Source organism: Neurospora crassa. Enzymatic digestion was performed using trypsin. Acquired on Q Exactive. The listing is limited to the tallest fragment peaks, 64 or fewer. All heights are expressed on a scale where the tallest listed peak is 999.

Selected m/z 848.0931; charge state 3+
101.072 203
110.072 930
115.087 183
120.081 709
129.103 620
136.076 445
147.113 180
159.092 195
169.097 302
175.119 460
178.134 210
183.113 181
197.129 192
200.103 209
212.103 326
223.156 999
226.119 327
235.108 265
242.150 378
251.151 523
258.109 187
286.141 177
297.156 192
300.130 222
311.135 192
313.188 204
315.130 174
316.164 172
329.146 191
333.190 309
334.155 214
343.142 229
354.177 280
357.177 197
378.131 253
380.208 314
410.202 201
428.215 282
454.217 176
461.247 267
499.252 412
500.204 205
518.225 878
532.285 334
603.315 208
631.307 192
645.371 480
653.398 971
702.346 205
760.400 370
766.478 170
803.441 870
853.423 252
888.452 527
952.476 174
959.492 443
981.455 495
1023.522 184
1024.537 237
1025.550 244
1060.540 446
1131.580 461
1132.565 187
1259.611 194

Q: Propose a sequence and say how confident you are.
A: AAVADAVGEQASNVQATAQDLAQSAR [90%]

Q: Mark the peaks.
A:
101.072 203 immonium Q
110.072 930 n/a
115.087 183 a2
120.081 709 n/a
129.103 620 n/a
136.076 445 n/a
147.113 180 n/a
159.092 195 n/a
169.097 302 n/a
175.119 460 y1
178.134 210 n/a
183.113 181 n/a
197.129 192 n/a
200.103 209 n/a
212.103 326 n/a
223.156 999 n/a
226.119 327 n/a
235.108 265 n/a
242.150 378 b3
251.151 523 n/a
258.109 187 int(ADA)
286.141 177 int(VAD)
297.156 192 n/a
300.130 222 n/a
311.135 192 int(EQA-H2O)
313.188 204 b4
315.130 174 int(GEQ)
316.164 172 y3-NH3
329.146 191 int(EQA)
333.190 309 y3
334.155 214 n/a
343.142 229 n/a
354.177 280 n/a
357.177 197 int(QDL)
378.131 253 n/a
380.208 314 n/a
410.202 201 b5-H2O
428.215 282 b5
454.217 176 n/a
461.247 267 y4
499.252 412 b6
500.204 205 n/a
518.225 878 n/a
532.285 334 y5
603.315 208 n/a
631.307 192 n/a
645.371 480 y6
653.398 971 n/a
702.346 205 n/a
760.400 370 y7
766.478 170 n/a
803.441 870 n/a
853.423 252 n/a
888.452 527 y8
952.476 174 n/a
959.492 443 y9
981.455 495 n/a
1023.522 184 n/a
1024.537 237 n/a
1025.550 244 n/a
1060.540 446 y10
1131.580 461 y11
1132.565 187 n/a
1259.611 194 n/a

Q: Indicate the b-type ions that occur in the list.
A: b3, b4, b5 and b6.